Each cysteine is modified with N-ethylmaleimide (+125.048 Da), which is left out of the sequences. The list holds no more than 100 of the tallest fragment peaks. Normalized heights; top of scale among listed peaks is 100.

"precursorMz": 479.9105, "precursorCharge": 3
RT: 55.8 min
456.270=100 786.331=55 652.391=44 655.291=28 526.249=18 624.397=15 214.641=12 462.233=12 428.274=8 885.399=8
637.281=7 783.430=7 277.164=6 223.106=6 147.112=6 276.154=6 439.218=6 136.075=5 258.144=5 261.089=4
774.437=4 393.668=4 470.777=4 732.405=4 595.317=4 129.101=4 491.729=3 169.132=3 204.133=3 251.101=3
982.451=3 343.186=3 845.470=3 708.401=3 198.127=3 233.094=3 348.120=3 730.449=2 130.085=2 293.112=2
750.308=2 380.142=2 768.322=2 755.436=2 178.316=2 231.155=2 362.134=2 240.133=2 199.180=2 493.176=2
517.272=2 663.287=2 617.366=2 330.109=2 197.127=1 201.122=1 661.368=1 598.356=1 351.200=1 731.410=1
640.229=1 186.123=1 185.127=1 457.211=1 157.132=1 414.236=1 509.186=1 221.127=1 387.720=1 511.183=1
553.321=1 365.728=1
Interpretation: RWLPVMESYEK, 99%
Bond coverage: 9 of 10
Fragment ions:
456.27,b3
786.33,y6
652.39,b5
655.29,y5
526.25,y4
624.40,a5
428.27,a3
885.40,y7
637.28,y5-18
783.43,b6
277.16,b4^2+
223.11,SY-28 internal
147.11,y1
276.15,y2
439.22,y3
136.08,immonium Y
258.14,y2-18
261.09,ME internal
393.67,y6^2+
129.10,y1-18
491.73,y8^2+
169.13,PV-28 internal
251.10,SY internal
982.45,y8
343.19,b2
233.09,ME-28 internal
348.12,MES internal
130.09,y1-17
293.11,YE internal
380.14,ESY internal
768.32,y6-18
755.44,a6
362.13,ESY-18 internal
330.11,MES-18 internal
197.13,PV internal
457.21,PVME internal
509.19,ESYE internal
511.18,MESY internal
553.32,b4

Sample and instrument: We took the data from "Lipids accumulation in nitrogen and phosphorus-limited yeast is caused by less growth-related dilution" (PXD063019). Species listed for the study: Yarrowia lipolytica and Rhodotorula toruloides. Recorded for this sample: strain: IFO0880; material: cells; method: label-free data-dependent acquisition, Orbitrap Fusion Lumos. Proteolysis: trypsin. Tandem mass spectra were obtained by HCD.